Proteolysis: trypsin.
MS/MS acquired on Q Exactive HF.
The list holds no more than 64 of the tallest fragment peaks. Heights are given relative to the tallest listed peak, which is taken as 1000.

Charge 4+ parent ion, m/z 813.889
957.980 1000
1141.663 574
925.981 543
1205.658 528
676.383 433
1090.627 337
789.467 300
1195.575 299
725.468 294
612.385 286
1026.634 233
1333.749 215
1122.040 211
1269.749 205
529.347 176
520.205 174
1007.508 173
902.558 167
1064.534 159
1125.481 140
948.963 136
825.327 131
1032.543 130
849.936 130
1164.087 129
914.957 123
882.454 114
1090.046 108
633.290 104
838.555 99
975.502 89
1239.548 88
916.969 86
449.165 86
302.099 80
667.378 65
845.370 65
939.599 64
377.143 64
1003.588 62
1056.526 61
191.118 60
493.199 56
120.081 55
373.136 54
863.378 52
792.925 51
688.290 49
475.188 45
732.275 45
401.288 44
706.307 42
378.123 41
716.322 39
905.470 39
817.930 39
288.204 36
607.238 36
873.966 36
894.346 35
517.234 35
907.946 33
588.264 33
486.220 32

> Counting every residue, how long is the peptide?
28 residues in total.

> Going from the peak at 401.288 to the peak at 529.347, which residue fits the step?
The observed gap, 128.059, agrees with the residue mass of glutamine (Q), 128.059.

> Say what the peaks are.
288.20  y2
401.29  y3
529.35  y4
676.38  y5
789.47  y6
902.56  y7
1003.59  y8
1090.63  y9
1205.66  y10
1333.75  y11
667.38  y11^2+
849.94  y14^2+
957.98  y16^2+
1007.51  y17^2+
1064.53  y18^2+
1122.04  y19^2+
1195.58  y20^2+
449.17  b4
520.21  b5
633.29  b6
863.38  b8
1125.48  b10
612.39  y5-CH4SO
725.47  y6-CH4SO
838.56  y7-CH4SO
939.60  y8-CH4SO
1026.63  y9-CH4SO
1141.66  y10-CH4SO
1269.75  y11-CH4SO
905.47  y15-H2O^2+
925.98  y16-CH4SO^2+
948.96  y16-H2O^2+
1090.05  y19-CH4SO^2+
716.32  b7-H2O
845.37  b8-H2O
191.12  a2
302.10  int(DDA)
377.14  int(FDN)
120.08  Imm-F

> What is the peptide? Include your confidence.
AFDDAITEFDNVSEDSYKDSTLIM[Oxidation]QLLR
Certainty: 0.99

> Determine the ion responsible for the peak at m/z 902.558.
The peak at m/z 902.558 is assigned to y7, which represents the last 7 residues (LIMQLLR), charge 1+.

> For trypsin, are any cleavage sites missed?
The sequence shows 1: after K18.

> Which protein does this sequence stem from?
14-3-3 protein (BN1205_049880, B9Q0N7, Toxoplasma gondii), residues 267 to 294.

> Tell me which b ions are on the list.
b4, b5, b6, b8 and b10.